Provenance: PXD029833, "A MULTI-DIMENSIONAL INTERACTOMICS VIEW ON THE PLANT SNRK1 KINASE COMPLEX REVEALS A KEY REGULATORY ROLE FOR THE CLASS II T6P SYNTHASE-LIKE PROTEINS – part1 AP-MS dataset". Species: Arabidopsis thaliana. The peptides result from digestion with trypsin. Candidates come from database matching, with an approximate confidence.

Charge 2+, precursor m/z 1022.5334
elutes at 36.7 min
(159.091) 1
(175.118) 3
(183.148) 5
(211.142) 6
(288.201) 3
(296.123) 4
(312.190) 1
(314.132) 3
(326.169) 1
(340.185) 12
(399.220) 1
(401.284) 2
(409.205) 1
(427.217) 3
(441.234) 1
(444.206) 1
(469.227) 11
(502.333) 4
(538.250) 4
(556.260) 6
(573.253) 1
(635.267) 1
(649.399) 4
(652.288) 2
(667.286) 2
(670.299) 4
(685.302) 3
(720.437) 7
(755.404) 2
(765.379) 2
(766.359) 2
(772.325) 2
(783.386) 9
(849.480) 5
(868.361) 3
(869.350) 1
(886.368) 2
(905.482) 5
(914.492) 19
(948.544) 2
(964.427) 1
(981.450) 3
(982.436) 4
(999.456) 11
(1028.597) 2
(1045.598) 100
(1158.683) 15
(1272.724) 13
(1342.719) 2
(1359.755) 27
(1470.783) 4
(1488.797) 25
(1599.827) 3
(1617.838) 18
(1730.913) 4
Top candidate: DTPLEESNLPVEAFTLLR 99%
PTMs: none
Monoisotopic mass: 2043.0524 Da
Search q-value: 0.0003
Precursor neutral mass: 2043.052 Da
Residues whose order the peaks leave open: D1-T2
Peak identities: 175.12: y1, 183.15: int PL-28, 211.14: int PL, 288.20: y2, 296.12: b3-18, 312.19: int TPL, 314.13: b3, 326.17: int PVE, 340.19: int PLE, 399.22: a4, 401.28: y3, 409.21: b4-18, 427.22: b4, 441.23: int TPLE, 444.21: int ESNL, 469.23: int PLEE, 502.33: y4, 538.25: b5-18, 556.26: b5, 649.40: y5, 667.29: b6-18, 670.30: int PLEESN, 685.30: b6, 720.44: y6, 772.33: b7, 849.48: y7, 868.36: b8-18, 869.35: b8-17, 886.37: b8, 905.48: y16-18^2+, 914.49: y16^2+, 948.54: y8, 981.45: b9-18, 982.44: b9-17, 999.46: b9, 1045.60: y9, 1158.68: y10, 1272.72: y11, 1342.72: y12-17, 1359.76: y12, 1470.78: y13-18, 1488.80: y13, 1599.83: y14-18, 1617.84: y14, 1730.91: y15